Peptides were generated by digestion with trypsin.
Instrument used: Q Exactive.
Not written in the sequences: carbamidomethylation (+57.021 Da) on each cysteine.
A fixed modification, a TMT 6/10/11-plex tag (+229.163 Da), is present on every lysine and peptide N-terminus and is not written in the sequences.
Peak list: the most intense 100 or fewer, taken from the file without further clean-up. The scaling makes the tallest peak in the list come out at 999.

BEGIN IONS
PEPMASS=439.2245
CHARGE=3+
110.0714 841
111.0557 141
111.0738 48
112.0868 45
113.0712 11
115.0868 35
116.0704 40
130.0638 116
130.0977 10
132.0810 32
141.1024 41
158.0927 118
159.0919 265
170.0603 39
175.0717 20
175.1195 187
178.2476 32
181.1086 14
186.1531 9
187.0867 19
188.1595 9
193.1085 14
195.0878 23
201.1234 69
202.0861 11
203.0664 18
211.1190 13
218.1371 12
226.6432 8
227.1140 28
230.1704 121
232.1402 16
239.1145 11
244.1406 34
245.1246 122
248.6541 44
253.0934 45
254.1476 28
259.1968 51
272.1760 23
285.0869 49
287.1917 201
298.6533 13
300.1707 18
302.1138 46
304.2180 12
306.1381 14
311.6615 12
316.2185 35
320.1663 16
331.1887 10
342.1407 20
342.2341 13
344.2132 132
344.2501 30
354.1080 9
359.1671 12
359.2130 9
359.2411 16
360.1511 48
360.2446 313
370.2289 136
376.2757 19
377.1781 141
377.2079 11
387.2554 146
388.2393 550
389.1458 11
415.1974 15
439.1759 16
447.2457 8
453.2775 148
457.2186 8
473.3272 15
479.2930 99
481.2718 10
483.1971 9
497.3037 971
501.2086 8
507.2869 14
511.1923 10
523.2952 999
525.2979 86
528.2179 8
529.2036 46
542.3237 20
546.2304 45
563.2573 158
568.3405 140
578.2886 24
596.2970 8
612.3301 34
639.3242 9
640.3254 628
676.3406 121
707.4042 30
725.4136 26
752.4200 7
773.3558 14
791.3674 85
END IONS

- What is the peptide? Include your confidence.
    GTHDLWDSR	99%

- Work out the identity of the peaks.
  110.07	immonium H
111.07	immonium H 13C
112.09	immonium R-NH3
158.09	y_1-NH3
159.09	immonium W
175.07	internal DS-CO
175.12	y_1
203.07	internal DS
211.12	internal TH-CO
230.17	tag ion
239.11	internal TH
244.14	y_2-H2O
245.12	y_2-NH3
253.09	internal HD
254.15	b_3-H2O²⁺
259.20	a_1
272.18	internal LW-CO
287.19	b_1
300.17	internal LW
302.11	internal WD
311.66	b_4-H2O²⁺
359.17	y_3-H2O
360.15	y_3-NH3
360.24	a_2
370.23	b_2-H2O
377.18	y_3
377.21	b_5²⁺
388.24	b_2
389.15	internal WDS
415.20	internal DLW
497.30	a_3
507.29	b_3-H2O
525.30	b_3
546.23	y_4-NH3
563.26	y_4
612.33	a_4
640.33	b_4
676.34	y_5
773.36	y_6-H2O
791.37	y_6

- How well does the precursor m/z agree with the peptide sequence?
  Error in ppm: -0.2 (calculated m/z 439.2246).

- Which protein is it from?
  1,4-alpha-glucan-branching enzyme (GBE1, Q04446), residues 317 to 325.